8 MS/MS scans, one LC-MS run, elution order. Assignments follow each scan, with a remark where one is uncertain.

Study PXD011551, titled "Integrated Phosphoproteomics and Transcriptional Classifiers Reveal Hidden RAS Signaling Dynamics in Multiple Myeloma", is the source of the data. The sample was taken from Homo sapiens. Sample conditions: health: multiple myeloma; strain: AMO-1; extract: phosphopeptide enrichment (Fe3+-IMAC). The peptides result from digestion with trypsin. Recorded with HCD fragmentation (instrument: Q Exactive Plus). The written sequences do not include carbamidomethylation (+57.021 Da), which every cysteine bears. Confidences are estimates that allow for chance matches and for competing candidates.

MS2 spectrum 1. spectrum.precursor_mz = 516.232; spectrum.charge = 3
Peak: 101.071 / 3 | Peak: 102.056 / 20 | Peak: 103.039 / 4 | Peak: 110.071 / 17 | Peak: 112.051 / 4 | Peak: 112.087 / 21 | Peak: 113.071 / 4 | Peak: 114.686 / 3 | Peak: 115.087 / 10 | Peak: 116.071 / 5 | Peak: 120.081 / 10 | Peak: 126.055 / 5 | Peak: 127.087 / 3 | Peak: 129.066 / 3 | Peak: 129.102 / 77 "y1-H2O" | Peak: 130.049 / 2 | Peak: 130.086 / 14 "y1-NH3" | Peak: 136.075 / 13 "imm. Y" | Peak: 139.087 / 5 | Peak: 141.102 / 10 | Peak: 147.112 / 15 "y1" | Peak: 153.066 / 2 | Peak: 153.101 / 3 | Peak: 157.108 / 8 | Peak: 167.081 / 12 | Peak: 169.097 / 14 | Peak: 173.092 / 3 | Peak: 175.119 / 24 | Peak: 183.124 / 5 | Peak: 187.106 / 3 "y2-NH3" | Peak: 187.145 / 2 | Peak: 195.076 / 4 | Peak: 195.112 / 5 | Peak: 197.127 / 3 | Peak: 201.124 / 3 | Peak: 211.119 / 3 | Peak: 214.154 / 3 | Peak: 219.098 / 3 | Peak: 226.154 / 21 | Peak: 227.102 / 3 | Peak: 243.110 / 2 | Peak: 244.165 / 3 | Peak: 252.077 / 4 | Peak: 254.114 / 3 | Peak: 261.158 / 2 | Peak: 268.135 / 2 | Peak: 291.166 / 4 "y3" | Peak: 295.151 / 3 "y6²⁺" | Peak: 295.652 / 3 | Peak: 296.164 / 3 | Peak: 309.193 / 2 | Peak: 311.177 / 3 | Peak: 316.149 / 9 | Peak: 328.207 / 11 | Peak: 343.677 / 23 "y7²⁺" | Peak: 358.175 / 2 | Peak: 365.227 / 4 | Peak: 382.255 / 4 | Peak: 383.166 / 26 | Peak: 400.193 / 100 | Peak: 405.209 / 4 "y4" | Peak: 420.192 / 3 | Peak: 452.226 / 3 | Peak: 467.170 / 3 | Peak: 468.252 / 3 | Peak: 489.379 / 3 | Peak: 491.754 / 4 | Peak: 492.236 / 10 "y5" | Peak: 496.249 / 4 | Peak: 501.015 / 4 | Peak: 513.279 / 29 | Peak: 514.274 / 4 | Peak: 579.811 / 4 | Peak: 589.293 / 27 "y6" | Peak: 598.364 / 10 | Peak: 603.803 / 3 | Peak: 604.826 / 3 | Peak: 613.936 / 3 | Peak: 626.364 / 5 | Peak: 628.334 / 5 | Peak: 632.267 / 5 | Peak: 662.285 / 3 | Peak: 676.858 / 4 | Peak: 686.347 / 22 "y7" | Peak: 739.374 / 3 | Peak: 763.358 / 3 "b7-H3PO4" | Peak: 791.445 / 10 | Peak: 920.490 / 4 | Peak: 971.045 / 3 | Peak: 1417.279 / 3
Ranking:
- KYSDSS[Phospho]LPPSNSGK | tentative
- KYSDS[Phospho]SLPPSNSGK | doubtful
- KYS[Phospho]DSSLPPSNSGK | doubtful
The peaks do not settle the modification site.

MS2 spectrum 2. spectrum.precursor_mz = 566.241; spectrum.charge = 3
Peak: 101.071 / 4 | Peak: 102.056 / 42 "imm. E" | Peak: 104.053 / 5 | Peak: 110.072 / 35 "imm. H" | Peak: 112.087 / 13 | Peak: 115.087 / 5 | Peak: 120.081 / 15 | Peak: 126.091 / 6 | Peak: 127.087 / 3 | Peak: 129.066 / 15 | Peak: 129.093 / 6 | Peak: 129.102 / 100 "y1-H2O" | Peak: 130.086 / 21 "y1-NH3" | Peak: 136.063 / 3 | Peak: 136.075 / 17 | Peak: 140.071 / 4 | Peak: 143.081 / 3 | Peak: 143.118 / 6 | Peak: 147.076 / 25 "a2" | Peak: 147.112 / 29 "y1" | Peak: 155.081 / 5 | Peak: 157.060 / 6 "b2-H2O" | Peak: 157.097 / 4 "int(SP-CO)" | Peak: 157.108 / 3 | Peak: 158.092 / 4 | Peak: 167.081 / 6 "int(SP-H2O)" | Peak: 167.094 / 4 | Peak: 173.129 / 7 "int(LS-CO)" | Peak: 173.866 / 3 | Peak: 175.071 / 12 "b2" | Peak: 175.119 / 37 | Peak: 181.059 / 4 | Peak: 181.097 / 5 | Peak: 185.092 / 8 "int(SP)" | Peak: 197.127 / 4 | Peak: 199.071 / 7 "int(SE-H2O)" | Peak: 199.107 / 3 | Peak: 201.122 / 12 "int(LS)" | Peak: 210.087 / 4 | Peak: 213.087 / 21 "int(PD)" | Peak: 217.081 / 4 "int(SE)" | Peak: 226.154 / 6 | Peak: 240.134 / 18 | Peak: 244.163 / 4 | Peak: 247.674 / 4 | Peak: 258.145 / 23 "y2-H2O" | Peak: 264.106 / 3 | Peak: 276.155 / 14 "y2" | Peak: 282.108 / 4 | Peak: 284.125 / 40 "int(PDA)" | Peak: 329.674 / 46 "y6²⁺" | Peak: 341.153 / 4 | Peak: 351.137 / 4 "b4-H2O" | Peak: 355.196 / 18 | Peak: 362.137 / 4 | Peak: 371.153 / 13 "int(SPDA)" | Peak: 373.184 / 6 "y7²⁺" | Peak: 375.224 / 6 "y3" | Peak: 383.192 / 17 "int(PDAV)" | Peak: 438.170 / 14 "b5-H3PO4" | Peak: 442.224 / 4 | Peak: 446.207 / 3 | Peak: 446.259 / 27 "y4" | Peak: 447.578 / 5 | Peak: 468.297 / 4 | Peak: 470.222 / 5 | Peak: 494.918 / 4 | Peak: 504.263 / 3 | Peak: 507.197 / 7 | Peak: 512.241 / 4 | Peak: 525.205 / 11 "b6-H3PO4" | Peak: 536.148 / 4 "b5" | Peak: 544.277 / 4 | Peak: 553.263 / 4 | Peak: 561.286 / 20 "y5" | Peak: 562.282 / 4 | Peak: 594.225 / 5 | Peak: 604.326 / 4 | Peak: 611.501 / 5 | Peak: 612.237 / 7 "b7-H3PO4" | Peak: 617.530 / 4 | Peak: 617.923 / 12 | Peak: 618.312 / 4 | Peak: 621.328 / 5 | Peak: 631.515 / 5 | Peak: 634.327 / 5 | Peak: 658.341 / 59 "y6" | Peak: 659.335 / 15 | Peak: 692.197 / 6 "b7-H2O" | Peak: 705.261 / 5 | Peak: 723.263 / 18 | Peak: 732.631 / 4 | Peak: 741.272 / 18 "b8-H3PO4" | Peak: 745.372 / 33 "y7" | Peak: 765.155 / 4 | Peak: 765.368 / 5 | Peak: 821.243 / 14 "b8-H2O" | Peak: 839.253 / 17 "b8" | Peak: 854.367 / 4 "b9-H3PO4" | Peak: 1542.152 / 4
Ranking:
- SSGHS[Phospho]SSELSPDAVEK | tentative
- SS[Phospho]GHSSSELSPDAVEK | doubtful
- S[Phospho]SGHSSSELSPDAVEK | doubtful
The peaks do not settle the modification site.

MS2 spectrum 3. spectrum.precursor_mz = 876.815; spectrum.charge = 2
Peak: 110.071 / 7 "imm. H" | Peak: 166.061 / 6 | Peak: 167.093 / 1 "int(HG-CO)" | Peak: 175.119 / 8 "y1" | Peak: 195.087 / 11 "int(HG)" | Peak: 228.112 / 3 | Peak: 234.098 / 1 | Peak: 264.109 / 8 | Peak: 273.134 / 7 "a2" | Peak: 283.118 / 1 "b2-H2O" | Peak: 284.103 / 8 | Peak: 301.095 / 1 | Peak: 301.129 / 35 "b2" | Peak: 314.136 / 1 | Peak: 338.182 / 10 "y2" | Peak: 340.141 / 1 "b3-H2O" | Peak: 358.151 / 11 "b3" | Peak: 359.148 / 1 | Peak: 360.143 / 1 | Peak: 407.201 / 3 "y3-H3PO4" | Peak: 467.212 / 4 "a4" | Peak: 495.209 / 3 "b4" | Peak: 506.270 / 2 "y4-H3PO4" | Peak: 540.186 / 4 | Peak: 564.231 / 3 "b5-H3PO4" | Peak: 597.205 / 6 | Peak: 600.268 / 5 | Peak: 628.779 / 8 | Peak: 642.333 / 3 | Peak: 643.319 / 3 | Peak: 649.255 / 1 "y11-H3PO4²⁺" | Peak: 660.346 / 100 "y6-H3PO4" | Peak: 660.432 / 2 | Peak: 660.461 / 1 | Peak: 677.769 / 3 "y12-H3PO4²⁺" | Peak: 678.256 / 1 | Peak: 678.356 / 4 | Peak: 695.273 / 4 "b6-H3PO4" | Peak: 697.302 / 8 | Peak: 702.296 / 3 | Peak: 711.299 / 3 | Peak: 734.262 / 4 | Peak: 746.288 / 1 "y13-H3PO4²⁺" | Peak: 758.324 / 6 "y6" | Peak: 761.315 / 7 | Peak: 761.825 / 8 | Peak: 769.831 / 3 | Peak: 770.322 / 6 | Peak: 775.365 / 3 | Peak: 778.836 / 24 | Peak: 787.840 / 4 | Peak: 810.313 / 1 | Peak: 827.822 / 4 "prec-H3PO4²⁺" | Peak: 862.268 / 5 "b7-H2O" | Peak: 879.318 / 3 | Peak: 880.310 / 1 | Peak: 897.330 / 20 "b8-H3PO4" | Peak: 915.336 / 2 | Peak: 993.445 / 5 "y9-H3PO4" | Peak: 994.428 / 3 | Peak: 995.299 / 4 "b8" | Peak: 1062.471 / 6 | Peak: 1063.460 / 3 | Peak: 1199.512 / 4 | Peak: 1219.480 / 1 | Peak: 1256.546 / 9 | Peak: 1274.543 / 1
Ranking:
- YHGHS[Phospho]MSDPGVS[Phospho]YR | confident

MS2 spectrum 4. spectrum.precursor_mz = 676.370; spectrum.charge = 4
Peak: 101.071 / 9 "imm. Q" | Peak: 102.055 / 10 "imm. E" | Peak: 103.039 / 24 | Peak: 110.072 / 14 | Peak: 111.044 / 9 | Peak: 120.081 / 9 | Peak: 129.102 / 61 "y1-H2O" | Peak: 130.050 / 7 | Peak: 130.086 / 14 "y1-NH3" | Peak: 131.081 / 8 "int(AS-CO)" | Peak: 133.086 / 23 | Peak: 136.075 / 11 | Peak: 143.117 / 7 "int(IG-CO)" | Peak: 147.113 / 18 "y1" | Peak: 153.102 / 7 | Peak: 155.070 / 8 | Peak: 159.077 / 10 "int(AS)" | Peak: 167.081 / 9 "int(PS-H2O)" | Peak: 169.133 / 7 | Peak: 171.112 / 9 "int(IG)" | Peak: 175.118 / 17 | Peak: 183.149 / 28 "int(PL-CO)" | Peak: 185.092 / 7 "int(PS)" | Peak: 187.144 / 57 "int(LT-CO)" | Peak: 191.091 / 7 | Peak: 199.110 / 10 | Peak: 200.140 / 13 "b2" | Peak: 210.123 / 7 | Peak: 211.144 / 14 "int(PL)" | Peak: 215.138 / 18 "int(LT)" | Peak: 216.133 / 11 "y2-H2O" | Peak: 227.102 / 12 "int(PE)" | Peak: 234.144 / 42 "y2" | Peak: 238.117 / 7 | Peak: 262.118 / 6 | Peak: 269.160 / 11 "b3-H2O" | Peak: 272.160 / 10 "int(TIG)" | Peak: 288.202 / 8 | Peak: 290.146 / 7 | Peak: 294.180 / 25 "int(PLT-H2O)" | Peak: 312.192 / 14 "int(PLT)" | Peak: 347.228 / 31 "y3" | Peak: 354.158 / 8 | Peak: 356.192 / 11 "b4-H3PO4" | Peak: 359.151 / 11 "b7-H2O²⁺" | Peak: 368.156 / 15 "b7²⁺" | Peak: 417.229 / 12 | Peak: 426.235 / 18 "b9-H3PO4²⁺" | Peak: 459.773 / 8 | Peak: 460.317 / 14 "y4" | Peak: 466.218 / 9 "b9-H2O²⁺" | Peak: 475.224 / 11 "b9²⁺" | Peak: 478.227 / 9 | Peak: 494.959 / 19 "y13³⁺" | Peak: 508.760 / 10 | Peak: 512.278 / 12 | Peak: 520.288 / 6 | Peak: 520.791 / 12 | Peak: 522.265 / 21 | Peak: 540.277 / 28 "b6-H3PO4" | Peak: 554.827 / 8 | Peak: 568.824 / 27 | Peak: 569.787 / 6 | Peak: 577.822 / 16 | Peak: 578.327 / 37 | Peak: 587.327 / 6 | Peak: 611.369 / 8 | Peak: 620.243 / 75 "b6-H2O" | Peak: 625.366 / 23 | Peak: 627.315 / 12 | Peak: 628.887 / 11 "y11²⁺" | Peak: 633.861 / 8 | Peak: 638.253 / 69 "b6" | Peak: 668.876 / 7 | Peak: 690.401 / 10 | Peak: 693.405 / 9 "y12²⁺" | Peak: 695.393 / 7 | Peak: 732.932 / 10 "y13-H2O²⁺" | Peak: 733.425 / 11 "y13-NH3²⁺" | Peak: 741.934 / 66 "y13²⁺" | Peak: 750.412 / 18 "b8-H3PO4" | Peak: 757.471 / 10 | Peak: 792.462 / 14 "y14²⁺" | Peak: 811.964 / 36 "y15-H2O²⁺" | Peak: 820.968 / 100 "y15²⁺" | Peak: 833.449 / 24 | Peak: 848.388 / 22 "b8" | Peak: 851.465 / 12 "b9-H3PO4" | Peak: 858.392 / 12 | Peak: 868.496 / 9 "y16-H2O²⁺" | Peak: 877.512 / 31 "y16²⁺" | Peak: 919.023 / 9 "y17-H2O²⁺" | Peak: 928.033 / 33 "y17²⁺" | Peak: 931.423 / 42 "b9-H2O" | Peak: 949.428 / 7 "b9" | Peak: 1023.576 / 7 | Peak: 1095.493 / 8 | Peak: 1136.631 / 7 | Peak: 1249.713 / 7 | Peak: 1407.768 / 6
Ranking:
- KASS[Phospho]PSPLTIGTPESQRKPSIILSK | tentative
- KAS[Phospho]SPSPLTIGTPESQRKPSIILSK | doubtful
- KASSPS[Phospho]PLTIGTPESQRKPSIILSK | doubtful
The peaks do not settle the modification site.

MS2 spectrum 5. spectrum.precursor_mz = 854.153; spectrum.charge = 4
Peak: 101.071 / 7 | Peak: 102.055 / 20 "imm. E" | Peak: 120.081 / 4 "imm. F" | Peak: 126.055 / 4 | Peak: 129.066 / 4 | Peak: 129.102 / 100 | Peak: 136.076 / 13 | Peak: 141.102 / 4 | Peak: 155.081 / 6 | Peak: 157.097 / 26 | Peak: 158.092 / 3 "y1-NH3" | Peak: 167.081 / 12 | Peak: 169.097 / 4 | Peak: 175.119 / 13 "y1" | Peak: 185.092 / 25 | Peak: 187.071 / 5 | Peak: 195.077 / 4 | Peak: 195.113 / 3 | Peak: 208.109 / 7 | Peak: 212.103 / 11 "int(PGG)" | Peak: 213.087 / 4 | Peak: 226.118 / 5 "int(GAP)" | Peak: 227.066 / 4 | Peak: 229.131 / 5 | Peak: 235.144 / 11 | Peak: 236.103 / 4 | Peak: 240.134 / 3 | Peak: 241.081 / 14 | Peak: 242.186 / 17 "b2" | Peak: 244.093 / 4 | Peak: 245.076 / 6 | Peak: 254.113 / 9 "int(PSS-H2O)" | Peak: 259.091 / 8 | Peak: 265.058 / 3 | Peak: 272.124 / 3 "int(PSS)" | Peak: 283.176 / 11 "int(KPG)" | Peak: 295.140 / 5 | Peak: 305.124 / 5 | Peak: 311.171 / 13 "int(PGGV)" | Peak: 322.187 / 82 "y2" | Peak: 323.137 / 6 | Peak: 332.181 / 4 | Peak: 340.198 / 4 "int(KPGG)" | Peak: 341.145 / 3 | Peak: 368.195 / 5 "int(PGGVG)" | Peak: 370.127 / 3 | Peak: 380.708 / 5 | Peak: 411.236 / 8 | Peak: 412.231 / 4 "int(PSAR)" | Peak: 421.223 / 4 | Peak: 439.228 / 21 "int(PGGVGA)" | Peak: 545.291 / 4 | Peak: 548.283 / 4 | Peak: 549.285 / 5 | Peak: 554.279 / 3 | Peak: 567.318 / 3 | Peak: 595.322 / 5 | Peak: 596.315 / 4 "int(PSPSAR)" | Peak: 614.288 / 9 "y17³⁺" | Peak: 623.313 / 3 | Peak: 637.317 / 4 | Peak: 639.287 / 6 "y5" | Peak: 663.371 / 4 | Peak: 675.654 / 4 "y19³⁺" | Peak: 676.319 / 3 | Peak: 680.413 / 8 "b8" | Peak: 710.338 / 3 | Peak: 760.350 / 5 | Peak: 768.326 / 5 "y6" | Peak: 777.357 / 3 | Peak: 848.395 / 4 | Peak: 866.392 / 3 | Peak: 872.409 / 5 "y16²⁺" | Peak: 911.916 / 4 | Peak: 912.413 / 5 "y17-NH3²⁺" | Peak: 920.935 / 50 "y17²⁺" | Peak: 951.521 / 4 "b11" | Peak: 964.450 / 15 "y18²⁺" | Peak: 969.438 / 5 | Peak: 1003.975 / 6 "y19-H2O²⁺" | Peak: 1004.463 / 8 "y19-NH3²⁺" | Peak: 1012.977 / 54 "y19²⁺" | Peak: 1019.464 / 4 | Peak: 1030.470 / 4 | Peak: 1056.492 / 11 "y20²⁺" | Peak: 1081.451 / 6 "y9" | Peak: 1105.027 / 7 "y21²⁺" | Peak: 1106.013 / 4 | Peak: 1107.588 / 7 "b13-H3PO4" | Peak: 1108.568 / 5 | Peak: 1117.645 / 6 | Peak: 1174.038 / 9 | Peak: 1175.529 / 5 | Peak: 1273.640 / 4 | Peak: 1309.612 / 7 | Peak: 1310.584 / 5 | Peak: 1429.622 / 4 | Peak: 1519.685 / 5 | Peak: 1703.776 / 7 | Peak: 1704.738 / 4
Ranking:
- LKPGGVGAPSSSS[Phospho]PSPSPSARPGPPPSEEAMDFR | tentative
- LKPGGVGAPSSS[Phospho]SPSPSPSARPGPPPSEEAMDFR | doubtful
The peaks do not settle the modification site.

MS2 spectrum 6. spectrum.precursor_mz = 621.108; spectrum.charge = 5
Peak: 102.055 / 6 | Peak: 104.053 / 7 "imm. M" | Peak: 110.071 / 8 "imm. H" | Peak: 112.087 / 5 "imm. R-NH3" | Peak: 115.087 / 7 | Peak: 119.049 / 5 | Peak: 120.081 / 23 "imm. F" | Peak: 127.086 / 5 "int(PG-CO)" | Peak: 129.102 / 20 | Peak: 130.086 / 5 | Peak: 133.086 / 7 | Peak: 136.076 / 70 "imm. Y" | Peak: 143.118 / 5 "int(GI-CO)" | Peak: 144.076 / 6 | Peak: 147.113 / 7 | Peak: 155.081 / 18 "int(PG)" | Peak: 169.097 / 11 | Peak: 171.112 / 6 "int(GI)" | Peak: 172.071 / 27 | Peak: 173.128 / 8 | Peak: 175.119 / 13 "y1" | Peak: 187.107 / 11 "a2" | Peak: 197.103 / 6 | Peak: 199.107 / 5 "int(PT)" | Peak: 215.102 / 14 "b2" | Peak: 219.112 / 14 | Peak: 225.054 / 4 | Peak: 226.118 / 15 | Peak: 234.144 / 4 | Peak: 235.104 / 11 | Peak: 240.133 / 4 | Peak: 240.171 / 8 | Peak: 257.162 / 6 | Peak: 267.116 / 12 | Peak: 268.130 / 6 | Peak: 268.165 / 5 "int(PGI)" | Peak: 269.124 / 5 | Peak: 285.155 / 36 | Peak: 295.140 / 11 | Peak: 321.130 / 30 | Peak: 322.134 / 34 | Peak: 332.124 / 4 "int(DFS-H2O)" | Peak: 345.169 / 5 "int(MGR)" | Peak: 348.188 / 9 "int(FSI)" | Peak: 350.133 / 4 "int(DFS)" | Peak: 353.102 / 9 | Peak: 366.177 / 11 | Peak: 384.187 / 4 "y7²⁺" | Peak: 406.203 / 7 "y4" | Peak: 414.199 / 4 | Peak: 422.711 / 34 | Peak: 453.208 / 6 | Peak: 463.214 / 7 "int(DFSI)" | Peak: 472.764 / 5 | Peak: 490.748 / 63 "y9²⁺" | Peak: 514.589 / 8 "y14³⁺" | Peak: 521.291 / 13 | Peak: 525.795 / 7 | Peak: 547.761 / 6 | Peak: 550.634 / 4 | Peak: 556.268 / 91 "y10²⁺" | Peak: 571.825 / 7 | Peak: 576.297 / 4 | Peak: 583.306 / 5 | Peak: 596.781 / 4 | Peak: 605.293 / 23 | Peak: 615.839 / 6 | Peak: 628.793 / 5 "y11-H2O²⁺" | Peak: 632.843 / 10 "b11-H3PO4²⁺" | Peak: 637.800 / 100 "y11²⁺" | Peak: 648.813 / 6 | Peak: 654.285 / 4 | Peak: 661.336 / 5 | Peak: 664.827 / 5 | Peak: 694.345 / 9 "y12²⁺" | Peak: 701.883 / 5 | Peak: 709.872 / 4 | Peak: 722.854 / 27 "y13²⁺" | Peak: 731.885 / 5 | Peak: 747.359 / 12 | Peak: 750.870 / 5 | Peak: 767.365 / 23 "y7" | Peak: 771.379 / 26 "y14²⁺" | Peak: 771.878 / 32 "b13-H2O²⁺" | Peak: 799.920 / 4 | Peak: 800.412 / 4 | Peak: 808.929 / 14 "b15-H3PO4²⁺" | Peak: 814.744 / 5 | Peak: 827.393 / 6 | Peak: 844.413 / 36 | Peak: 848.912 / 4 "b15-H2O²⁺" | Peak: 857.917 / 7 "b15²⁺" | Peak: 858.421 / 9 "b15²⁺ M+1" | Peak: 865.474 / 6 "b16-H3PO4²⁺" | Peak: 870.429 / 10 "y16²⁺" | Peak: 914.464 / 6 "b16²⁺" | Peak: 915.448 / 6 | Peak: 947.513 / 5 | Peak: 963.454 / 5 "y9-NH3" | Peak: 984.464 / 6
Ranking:
- VDFSITKRPHT[Phospho]PTPGIYMGRPTYGSSR | tentative
- VDFS[Phospho]ITKRPHTPTPGIYMGRPTYGSSR | doubtful
- VDFSIT[Phospho]KRPHTPTPGIYMGRPTYGSSR | doubtful
The peaks do not settle the modification site.

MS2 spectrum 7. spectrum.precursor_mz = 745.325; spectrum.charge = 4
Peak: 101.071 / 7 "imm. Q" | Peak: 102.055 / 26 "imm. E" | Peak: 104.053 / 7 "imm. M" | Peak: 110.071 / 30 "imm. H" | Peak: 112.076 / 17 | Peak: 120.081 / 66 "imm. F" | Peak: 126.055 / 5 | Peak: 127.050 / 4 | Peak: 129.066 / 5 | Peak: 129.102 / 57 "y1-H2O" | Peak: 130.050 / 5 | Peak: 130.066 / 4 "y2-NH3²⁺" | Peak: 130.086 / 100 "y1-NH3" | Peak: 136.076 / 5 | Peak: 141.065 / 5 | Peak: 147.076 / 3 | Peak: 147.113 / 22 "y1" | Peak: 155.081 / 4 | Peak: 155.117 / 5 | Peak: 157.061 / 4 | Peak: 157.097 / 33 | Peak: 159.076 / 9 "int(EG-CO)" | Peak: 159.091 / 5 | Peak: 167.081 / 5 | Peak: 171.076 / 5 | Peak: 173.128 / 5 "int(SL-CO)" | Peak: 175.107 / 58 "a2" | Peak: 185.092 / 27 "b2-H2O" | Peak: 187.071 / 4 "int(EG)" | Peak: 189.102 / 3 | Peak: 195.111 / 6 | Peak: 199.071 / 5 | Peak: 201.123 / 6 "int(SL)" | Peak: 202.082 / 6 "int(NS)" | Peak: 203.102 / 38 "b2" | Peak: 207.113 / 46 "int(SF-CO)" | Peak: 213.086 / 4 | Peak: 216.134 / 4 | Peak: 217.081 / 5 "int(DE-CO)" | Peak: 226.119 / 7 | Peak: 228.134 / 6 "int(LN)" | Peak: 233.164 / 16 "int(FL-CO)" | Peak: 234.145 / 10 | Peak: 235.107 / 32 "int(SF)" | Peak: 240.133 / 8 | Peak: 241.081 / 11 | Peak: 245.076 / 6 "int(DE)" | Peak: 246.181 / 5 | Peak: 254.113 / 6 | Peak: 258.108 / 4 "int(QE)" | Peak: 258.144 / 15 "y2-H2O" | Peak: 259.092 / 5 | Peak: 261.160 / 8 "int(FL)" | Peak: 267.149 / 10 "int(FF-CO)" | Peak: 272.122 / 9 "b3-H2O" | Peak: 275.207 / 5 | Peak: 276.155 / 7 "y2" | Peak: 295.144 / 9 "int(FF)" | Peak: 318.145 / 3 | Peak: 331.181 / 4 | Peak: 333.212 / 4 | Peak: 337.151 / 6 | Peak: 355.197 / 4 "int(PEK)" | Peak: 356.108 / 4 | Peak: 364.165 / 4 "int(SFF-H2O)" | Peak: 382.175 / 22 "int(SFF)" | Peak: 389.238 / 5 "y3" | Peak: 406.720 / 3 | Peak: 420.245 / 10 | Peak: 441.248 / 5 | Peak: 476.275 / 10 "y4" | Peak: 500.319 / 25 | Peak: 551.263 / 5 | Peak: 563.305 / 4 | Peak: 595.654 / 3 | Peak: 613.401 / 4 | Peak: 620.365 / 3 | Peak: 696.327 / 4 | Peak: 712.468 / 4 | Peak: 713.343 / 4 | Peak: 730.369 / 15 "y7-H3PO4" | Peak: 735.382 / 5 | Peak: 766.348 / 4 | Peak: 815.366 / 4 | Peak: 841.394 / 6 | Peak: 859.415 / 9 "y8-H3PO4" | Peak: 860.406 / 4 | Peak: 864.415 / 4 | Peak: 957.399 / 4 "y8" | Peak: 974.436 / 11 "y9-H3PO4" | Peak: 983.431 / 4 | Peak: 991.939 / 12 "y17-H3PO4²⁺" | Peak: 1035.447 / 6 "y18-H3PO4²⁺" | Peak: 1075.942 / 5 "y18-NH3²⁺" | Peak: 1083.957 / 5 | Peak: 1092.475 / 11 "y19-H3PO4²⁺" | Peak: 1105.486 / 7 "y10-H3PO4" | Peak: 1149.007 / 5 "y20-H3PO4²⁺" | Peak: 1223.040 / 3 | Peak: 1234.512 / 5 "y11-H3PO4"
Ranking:
- TTSFFLNSPEKEHQEMDEGS[Phospho]QSLEK | fairly confident
- TTSFFLNSPEKEHQEMDEGSQS[Phospho]LEK | doubtful
The peaks do not settle the modification site.
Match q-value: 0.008

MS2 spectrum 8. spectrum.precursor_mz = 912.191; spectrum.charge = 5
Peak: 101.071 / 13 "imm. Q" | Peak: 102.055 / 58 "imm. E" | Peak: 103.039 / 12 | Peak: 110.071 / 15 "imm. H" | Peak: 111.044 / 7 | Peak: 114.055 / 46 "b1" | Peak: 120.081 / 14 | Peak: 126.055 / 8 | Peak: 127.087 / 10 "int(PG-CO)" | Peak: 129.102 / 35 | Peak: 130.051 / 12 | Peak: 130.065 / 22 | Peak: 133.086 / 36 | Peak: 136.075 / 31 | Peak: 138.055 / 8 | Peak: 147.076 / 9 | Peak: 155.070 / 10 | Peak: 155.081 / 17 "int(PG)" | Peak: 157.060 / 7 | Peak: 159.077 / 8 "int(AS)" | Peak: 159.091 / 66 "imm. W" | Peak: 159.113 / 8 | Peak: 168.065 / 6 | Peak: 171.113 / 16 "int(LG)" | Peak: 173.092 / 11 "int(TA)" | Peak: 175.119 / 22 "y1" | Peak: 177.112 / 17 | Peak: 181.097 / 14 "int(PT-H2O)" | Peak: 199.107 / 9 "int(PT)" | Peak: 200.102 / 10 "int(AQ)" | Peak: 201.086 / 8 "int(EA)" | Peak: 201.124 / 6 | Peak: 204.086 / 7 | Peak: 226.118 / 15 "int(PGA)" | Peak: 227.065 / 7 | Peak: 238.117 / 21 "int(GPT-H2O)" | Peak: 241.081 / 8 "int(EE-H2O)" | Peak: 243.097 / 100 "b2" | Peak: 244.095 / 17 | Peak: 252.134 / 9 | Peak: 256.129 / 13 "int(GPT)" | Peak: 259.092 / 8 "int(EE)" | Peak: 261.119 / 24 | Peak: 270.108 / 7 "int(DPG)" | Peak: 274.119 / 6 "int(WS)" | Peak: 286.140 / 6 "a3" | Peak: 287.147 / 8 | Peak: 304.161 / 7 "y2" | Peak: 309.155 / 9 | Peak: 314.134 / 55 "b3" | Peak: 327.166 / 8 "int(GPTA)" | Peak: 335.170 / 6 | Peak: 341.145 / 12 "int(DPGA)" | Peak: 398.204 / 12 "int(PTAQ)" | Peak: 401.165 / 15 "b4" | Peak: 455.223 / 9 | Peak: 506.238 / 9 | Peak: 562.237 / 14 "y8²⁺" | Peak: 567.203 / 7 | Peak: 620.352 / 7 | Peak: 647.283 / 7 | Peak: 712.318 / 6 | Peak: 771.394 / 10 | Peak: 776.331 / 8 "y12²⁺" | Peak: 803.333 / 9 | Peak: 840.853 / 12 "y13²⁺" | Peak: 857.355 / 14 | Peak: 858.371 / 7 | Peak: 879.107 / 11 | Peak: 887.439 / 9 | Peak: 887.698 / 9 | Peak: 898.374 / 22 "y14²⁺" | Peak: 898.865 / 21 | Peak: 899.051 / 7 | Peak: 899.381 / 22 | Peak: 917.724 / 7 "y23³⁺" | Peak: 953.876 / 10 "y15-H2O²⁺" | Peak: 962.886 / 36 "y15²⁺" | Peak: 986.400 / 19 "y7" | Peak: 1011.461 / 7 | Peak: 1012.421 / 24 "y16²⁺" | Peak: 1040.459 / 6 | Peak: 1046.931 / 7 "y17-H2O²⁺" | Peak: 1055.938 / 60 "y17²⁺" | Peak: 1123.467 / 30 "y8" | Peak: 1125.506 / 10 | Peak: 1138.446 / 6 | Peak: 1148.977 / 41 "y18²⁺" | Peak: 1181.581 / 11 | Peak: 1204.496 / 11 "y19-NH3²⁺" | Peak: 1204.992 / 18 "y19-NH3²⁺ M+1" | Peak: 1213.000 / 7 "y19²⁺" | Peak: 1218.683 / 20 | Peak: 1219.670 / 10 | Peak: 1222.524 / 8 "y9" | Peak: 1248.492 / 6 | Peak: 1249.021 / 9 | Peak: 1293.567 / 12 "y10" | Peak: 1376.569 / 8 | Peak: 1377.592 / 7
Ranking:
- [Acetyl]-AEASS[Phospho]DPGAEEREELLGPTAQWSVEDEEEAVHEQCQHER | leaning
- [Acetyl]-AEASSDPGAEEREELLGPT[Phospho]AQWSVEDEEEAVHEQCQHER | doubtful
The peaks do not settle the modification site.